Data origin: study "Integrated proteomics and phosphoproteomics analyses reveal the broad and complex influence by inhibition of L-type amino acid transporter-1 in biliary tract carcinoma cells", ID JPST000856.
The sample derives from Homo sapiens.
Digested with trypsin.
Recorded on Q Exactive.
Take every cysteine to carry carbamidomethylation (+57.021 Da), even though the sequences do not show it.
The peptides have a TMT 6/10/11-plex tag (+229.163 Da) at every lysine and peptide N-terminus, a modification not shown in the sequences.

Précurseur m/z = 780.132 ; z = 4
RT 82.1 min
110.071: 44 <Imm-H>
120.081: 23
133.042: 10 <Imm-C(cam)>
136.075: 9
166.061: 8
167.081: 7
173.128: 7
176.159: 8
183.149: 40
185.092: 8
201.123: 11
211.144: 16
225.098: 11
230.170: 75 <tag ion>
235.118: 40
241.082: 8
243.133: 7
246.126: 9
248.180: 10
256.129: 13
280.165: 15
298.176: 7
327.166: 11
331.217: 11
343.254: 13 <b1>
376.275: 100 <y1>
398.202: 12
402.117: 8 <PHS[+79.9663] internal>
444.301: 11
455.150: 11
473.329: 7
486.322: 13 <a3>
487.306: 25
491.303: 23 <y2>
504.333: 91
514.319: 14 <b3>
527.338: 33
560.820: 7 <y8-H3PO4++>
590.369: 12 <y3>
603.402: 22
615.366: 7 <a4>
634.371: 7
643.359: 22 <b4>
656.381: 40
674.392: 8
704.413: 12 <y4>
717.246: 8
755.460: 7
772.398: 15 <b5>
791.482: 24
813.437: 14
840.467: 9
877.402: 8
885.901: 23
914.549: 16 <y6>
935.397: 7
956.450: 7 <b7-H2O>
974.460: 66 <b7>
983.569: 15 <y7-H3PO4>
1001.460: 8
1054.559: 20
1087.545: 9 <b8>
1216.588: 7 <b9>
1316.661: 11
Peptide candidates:
#1 IGNEESDLEEACILPHS[+79.9663]PINVDK - very high, 99%
Chemical formula: C125[13C]8H216N31[15N]2O48PS
Calculated monoisotopic mass: 3116.5143 Da
Backbone bonds with an ion: 12 of 22
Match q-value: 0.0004
Observed mass: 3116.499 Da